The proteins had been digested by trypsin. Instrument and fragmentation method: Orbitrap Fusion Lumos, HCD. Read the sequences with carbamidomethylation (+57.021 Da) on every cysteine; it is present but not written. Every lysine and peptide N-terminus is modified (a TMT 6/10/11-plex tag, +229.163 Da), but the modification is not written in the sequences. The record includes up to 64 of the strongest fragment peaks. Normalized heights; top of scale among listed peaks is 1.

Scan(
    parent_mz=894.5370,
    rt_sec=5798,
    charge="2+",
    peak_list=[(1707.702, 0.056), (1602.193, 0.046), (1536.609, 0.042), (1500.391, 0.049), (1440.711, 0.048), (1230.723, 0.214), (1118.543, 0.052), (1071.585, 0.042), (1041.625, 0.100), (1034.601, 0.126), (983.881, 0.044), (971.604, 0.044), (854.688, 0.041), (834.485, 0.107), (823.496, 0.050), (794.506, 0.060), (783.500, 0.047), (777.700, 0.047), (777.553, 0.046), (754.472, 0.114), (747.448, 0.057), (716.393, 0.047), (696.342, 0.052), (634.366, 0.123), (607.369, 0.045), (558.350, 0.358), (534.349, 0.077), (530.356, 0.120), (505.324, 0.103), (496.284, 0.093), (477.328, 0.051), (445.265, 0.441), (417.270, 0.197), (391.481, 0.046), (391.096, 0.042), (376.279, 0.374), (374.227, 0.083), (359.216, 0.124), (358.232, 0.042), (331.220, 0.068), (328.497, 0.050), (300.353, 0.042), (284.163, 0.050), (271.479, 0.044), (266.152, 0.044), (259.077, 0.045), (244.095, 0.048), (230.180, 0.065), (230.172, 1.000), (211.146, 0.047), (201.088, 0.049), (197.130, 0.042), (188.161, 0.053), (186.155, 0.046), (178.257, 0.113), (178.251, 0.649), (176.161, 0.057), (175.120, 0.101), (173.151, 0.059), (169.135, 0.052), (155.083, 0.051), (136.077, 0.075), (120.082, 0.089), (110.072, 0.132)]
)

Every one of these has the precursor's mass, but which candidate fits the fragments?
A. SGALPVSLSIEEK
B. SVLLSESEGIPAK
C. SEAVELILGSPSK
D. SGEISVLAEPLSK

A = SGALPVSLSIEEK. b and y ions matched: 12 for A, 1 for B, 1 for C and 2 for D.

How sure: 99%
Annotation: intact tag at 230.17 | PVS-H2O internal at 266.15 | PVS internal at 284.16 | b2 at 374.23 | y1 at 376.28 | a3 at 417.27 | b3 at 445.27 | y2 at 505.32 | a4 at 530.36 | b4 at 558.35 | y3 at 634.37 | y4 at 747.45 | b6 at 754.47 | b7-H2O at 823.50 | y5 at 834.49 | y7 at 1034.60 | b9 at 1041.63 | y9 at 1230.72